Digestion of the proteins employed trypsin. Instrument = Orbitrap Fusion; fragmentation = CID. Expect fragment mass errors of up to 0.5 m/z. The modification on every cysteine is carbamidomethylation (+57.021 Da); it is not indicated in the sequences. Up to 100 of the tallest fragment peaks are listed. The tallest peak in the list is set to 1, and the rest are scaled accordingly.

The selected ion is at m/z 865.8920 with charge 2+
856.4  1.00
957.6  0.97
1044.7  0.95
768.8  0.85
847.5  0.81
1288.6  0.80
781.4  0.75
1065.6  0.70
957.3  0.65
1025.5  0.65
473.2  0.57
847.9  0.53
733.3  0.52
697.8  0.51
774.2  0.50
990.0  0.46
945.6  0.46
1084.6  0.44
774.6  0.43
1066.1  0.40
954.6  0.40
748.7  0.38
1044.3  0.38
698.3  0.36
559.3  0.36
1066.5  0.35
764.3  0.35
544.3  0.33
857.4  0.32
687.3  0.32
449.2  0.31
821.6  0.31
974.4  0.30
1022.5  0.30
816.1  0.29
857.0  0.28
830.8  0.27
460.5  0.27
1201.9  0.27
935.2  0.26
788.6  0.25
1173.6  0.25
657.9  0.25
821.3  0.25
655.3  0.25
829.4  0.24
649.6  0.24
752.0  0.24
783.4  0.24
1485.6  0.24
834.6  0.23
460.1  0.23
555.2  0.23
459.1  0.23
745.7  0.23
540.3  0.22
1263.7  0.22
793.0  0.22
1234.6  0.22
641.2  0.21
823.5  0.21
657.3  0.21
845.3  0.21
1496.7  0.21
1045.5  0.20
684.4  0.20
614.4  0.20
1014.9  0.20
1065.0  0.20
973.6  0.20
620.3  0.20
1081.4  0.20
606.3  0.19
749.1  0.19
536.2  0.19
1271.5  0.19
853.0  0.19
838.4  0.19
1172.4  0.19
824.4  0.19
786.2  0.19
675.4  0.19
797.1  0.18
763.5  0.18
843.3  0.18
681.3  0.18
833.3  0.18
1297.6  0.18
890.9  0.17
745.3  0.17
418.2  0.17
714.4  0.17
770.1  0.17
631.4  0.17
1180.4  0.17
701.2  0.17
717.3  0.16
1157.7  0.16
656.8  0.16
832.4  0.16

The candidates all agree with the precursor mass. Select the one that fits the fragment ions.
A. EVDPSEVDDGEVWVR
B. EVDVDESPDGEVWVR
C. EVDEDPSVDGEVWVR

EVDVDESPDGEVWVR, choice B. Matched b and y ions per candidate: 7 for A, 12 for B and 7 for C.

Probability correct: 0.99
Labelled peaks: {"460.5": "y3", "540.3": "b5-H2O", "559.3": "y4", "687.3": "b6", "745.3": "y6", "752.0": "y13^2", "774.2": "b7", "857.0": "p-H2O^2", "957.6": "y8", "1044.7": "y9", "1045.5": "y9 M+1", "1172.4": "b11", "1173.6": "y10", "1271.5": "b12", "1288.6": "y11", "1485.6": "y13-NH3"}